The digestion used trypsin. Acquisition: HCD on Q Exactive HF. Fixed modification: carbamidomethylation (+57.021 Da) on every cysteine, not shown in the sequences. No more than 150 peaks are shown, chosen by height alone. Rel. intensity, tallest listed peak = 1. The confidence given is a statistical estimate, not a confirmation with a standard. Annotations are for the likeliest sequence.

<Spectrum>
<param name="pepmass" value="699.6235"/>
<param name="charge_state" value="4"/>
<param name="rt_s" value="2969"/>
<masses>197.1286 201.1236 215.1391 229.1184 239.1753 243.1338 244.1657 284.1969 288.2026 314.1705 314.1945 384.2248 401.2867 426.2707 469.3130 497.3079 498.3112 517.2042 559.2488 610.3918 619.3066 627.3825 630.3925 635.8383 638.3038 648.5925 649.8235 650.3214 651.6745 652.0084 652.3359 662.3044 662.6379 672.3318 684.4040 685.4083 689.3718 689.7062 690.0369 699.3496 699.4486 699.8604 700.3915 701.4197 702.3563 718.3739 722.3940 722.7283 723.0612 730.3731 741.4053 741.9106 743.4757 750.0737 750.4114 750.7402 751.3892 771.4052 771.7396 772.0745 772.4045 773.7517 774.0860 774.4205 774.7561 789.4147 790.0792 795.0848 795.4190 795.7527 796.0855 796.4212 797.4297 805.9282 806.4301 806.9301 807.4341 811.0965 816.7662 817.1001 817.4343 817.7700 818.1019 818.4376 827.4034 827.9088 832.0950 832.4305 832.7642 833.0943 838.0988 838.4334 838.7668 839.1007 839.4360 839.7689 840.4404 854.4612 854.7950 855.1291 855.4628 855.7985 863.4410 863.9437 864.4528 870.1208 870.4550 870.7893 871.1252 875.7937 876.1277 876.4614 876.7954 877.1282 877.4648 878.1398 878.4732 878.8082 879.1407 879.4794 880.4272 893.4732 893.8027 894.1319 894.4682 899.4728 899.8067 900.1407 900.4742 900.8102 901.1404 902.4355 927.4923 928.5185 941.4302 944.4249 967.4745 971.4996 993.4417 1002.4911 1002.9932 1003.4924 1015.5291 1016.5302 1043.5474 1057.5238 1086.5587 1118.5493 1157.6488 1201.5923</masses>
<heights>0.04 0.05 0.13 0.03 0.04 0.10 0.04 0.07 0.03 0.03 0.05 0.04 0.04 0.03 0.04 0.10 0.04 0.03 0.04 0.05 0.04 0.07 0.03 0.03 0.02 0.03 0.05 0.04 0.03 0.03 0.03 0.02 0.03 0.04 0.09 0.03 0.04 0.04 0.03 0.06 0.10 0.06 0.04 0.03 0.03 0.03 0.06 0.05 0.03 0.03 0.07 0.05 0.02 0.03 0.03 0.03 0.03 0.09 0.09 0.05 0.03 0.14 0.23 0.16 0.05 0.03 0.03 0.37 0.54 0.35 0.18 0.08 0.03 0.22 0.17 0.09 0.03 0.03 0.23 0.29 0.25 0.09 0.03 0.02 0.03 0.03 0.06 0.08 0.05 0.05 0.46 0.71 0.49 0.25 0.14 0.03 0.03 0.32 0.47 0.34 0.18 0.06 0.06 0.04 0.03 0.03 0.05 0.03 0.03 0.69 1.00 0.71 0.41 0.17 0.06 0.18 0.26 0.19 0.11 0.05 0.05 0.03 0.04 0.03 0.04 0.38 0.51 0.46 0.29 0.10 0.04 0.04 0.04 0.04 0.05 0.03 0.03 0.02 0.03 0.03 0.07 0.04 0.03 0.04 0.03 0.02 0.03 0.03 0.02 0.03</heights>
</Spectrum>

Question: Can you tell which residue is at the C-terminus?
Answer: Arginine, symbol R.

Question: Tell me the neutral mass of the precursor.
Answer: In daltons, 2794.465, from (m/z − 1.00728) × 4.

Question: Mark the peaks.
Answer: 288.2026 y2+; 401.2867 y3+; 627.3825 y5+; 314.1945 y5++; 684.4040 y6+; 927.4923 y8+; 741.4053 y13++; 805.9282 y14++; 863.4410 y15++; 651.6745 y17+++; 689.3718 y18+++; 722.3940 y19+++; 771.4052 y20+++; 795.0848 y21+++; 838.0988 y22+++; 875.7937 y23+++; 899.4728 y24+++; 284.1969 b3+; 730.3731 b7+; 201.1236 int DI-CO; 215.1391 int LE-CO; 229.1184 int DI; 243.1338 int LE; 314.1705 int ALE; 652.0084 y17+++ isotope; 685.4083 y6+ isotope; 689.7062 y18+++ isotope; 690.0369 y18+++ 2nd isotope; 722.7283 y19+++ isotope; 723.0612 y19+++ 2nd isotope; 741.9106 y13++ isotope; 771.7396 y20+++ isotope; 772.0745 y20+++ 2nd isotope; 772.4045 y20+++ 3rd isotope; 795.4190 y21+++ isotope; 795.7527 y21+++ 2nd isotope; 796.0855 y21+++ 3rd isotope; 806.4301 y14++ isotope; 806.9301 y14++ 2nd isotope; 807.4341 y14++ 3rd isotope; 838.4334 y22+++ isotope; 838.7668 y22+++ 2nd isotope; 839.1007 y22+++ 3rd isotope; 863.9437 y15++ isotope; 864.4528 y15++ 2nd isotope; 876.1277 y23+++ isotope; 876.4614 y23+++ 2nd isotope; 876.7954 y23+++ 3rd isotope; 899.8067 y24+++ isotope; 900.1407 y24+++ 2nd isotope; 900.4742 y24+++ 3rd isotope

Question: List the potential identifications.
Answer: VALEAM(ox)VLARN(deam)EGRDILNEGPEILR
Est. probability: 98%
Other contenders: none close